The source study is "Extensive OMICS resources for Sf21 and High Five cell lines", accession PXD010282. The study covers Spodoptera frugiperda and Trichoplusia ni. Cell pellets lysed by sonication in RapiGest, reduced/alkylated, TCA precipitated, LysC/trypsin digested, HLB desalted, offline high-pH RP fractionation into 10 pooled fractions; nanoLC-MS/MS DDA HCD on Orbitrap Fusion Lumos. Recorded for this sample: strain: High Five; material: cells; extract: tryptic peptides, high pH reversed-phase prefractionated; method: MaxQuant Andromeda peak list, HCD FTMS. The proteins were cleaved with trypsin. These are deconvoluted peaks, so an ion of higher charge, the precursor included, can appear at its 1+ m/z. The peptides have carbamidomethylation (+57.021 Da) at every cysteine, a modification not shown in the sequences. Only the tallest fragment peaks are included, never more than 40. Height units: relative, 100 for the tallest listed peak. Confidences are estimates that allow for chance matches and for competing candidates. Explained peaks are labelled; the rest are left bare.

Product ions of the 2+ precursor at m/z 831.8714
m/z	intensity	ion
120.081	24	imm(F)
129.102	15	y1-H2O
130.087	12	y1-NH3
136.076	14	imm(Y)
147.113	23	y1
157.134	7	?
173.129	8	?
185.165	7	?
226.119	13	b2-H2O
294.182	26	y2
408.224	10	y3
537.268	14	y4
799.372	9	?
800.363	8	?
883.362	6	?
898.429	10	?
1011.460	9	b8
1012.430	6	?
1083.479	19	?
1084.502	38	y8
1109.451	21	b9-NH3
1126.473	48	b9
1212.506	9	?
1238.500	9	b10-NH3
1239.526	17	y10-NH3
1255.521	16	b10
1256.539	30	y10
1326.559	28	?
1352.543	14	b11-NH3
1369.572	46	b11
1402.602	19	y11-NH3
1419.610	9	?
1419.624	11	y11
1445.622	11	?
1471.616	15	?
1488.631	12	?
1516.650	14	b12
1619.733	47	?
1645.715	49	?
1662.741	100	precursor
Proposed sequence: [+43.0058]-SIYGDRFEDENFK
Confidence: 85%
Close rivals: none of these (15%)
PTMs: carbamylation on the N-terminus
Cleavages seen: 8 of 12
Protein match: Peptidyl-prolyl cis-trans isomerase (LOC113507560, A0A7E5X1C1)
Taxon: Trichoplusia ni
Precursor neutral mass: 1661.728 Da
Residues whose order the peaks leave open: S1-I2, G4-D5, R6-E8